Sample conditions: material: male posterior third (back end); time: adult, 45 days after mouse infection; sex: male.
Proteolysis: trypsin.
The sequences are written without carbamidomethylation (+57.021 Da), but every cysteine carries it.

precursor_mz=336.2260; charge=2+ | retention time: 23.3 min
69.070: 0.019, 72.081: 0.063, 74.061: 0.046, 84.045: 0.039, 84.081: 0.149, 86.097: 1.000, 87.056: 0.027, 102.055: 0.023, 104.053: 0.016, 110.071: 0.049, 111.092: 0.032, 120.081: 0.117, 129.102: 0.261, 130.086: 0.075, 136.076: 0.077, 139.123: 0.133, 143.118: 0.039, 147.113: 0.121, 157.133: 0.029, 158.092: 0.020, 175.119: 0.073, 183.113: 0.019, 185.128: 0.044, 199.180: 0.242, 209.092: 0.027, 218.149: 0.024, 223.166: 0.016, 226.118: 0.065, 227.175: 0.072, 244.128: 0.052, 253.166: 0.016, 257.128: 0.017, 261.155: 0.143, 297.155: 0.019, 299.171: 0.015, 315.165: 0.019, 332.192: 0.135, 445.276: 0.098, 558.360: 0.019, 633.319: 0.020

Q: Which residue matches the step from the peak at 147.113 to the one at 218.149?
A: gap=71.036; residue=alanine (A); residue mass=71.037

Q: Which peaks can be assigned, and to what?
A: 72.081 (imm(V)) | 84.081 (imm(K-NH3)) | 86.097 (imm(L/I)) | 129.102 (y1-H2O+) | 130.086 (y1-NH3+) | 147.113 (y1+) | 199.180 (a2+) | 218.149 (y2+) | 227.175 (b2+) | 299.171 (internal GAVA) | 445.276 (y5+) | 558.360 (y6+)

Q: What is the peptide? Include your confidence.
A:
* ILGAVAK 90%

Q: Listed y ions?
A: y1, y2, y5 and y6.

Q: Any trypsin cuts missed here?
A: It has none.

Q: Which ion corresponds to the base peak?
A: At m/z 86.097 the ion is imm(L/I), which denotes the immonium ion of leucine or isoleucine.

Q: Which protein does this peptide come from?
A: Homeobox protein six-related (A0A3Q0KV23), residues 267 to 273.